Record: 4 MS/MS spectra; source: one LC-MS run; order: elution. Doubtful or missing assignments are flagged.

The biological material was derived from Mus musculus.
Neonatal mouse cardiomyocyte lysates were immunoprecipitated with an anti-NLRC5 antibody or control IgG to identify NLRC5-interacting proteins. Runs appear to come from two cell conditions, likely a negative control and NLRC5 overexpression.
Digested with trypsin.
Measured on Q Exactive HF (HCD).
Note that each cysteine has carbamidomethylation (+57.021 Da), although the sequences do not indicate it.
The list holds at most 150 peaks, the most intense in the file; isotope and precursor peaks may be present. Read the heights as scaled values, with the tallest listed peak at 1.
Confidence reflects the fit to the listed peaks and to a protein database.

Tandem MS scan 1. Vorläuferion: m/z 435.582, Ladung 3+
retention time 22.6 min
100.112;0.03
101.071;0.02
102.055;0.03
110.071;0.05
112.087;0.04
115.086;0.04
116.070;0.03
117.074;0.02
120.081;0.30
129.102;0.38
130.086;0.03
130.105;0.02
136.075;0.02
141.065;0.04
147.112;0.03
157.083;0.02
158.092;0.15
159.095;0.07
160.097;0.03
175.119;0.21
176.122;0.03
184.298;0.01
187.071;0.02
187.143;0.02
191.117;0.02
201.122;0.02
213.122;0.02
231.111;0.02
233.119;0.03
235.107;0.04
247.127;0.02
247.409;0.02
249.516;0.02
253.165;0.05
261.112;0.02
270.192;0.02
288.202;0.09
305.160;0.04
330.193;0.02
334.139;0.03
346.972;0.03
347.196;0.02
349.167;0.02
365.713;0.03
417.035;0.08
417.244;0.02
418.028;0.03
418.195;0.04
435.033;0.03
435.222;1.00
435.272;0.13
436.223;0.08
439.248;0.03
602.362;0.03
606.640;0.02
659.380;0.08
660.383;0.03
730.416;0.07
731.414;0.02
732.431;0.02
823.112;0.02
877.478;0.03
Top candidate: no confident match

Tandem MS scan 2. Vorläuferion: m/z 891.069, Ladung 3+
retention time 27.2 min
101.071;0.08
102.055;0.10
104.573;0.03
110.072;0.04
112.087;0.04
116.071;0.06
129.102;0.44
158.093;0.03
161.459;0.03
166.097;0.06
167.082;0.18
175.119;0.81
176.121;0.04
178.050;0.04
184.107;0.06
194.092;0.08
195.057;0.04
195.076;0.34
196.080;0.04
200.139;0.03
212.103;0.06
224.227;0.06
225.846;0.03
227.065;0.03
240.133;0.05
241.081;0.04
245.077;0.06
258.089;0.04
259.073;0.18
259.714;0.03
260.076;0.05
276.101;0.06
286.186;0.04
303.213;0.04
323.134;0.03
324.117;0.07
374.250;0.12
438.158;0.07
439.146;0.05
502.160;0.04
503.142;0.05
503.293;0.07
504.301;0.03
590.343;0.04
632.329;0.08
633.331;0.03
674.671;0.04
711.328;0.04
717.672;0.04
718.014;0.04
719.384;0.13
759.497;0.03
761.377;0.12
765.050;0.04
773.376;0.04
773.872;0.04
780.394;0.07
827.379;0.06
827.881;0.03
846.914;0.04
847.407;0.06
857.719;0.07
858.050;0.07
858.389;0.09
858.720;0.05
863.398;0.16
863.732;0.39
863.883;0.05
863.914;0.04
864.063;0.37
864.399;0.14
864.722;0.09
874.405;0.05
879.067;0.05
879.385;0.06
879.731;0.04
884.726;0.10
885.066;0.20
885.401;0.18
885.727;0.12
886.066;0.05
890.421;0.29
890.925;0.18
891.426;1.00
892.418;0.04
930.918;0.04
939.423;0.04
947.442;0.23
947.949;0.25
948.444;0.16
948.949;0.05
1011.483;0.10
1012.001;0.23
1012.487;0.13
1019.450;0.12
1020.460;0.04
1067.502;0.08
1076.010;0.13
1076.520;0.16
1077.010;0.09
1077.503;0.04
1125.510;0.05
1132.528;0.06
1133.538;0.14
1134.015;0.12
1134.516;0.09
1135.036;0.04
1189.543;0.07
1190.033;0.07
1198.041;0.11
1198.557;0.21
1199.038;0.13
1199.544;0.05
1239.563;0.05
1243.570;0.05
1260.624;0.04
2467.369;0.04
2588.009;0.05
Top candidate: unknown

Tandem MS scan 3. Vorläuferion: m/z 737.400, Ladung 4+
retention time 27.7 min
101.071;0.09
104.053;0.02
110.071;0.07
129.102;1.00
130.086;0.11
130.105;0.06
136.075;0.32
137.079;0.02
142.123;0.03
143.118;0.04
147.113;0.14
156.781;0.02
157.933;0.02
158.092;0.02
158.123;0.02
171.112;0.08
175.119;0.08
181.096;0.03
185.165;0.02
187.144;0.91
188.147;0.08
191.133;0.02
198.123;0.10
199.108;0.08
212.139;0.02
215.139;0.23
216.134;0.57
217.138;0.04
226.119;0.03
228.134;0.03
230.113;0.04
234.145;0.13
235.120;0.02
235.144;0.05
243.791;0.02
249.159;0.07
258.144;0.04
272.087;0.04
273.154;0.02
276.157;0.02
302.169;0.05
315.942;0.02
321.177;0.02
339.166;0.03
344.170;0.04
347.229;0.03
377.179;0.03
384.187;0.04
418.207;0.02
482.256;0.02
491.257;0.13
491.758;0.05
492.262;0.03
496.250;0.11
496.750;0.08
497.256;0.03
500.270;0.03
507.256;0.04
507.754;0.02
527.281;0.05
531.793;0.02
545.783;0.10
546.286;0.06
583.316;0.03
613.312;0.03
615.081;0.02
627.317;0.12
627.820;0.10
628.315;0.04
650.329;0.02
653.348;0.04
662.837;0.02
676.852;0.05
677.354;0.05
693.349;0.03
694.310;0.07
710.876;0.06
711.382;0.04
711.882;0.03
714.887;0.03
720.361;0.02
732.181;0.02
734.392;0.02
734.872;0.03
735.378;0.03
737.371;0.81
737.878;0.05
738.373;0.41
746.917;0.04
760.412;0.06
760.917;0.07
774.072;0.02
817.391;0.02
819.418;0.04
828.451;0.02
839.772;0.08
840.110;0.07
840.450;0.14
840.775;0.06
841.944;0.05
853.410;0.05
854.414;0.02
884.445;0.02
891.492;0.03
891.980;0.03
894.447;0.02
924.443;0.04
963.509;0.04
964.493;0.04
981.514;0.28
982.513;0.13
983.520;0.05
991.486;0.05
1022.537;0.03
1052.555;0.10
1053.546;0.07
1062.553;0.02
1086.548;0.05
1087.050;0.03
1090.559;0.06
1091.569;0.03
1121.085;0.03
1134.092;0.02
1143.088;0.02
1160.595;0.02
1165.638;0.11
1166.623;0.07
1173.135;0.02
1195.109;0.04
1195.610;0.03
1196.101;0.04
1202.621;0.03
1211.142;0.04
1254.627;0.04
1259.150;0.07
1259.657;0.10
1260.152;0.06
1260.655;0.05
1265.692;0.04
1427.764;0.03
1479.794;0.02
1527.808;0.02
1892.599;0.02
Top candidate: no reliable match

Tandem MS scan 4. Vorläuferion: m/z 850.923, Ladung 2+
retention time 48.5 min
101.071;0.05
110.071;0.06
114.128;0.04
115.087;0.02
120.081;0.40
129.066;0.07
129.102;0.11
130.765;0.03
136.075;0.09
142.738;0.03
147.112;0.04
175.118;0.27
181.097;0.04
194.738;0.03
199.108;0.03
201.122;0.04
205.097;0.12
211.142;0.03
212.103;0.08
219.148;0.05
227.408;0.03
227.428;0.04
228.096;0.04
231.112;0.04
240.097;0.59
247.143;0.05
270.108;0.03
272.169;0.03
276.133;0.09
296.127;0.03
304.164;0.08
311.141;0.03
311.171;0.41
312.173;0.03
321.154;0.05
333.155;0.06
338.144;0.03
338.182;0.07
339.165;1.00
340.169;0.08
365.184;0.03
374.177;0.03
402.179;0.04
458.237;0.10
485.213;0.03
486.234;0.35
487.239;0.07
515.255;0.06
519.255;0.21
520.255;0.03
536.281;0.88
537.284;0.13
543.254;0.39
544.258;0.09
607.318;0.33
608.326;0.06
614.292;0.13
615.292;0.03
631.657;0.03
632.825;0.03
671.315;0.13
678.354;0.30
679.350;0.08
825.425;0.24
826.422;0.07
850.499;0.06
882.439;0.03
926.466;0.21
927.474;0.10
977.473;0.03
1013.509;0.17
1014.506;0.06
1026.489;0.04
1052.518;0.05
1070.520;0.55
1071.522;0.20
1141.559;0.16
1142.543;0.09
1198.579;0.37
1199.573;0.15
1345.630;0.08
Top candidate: unknown